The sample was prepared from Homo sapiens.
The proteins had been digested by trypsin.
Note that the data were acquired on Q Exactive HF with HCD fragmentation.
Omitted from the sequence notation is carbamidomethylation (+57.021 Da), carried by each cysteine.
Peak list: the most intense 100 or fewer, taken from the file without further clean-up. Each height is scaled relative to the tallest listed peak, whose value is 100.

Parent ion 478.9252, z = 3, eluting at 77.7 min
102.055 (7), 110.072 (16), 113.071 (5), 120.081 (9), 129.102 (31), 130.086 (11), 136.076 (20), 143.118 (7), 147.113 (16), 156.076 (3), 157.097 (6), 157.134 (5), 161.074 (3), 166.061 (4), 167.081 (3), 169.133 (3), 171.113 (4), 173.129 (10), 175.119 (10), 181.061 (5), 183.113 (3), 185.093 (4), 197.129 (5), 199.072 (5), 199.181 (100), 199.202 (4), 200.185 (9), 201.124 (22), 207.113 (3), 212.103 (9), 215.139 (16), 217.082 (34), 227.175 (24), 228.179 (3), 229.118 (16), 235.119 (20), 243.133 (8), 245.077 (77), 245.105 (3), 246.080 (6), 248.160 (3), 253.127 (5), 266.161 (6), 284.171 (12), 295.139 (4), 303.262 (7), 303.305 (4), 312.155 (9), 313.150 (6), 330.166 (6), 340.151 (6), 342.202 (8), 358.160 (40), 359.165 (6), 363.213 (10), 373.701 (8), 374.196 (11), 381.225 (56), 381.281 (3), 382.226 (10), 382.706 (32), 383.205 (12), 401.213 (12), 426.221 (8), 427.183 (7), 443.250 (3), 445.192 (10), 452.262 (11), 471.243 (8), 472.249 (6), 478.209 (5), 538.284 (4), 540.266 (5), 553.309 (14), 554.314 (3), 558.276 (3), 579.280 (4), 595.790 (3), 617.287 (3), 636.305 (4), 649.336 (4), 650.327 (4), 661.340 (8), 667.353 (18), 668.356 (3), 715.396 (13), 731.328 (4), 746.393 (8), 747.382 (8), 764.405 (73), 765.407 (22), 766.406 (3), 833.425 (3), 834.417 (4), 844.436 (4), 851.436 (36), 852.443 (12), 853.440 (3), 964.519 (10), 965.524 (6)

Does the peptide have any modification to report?
None to report.

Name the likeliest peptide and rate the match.
LLDELSPNTAPHK (99%)

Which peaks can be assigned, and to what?
147.113 y1 +K
284.171 y2 +H
381.225 y3 +P
452.262 y4 +A
553.309 y5 +T
667.353 y6 +N
764.405 y7 +P
382.706 y7++
851.436 y8 +S
426.221 y8++
964.519 y9 +L
661.340 y12++ +LDE
227.175 b2 +LL
342.202 b3 +D
471.243 b4 +E
129.102 y1-H2O
130.086 y1-NH3
266.161 y2-H2O
363.213 y3-H2O
649.336 y6-H2O
650.327 y6-NH3
746.393 y7-H2O
747.382 y7-NH3
373.701 y7-H2O++
374.196 y7-NH3++
833.425 y8-H2O
834.417 y8-NH3
538.284 y10-H2O++
595.790 y11-H2O++
199.181 a2
443.250 a4
157.097 SP-CO internal
167.081 SP-H2O internal
173.129 LS-CO internal
183.113 LS-H2O internal
185.093 SP internal
201.124 LS internal
212.103 PN internal
215.139 EL-CO internal
217.082 DE-CO internal
229.118 LD internal
235.119 PH internal
243.133 EL internal
245.077 DE internal
295.139 PNT-H2O internal
312.155 ELS-H2O internal
313.150 PNT internal
330.166 ELS internal
340.151 LDE-H2O internal
358.160 LDE internal
445.192 DELS internal
102.055 imm E
110.072 imm H
200.185 a2 13C
228.179 b2 13C
246.080 DE internal 13C
359.165 LDE internal 13C
382.226 y3 13C
383.205 y7++ 13C
554.314 y5 13C
668.356 y6 13C
765.407 y7 13C
766.406 y7 13C2
852.443 y8 13C
853.440 y8 13C2
965.524 y9 13C

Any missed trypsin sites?
No site was missed.

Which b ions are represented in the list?
b2, b3 and b4.

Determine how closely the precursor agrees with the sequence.
The calculated m/z equals 478.9244; accordingly, the error equals +1.6 ppm.

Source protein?
Ferrochelatase, mitochondrial (FECH, P22830), residues 146 to 158.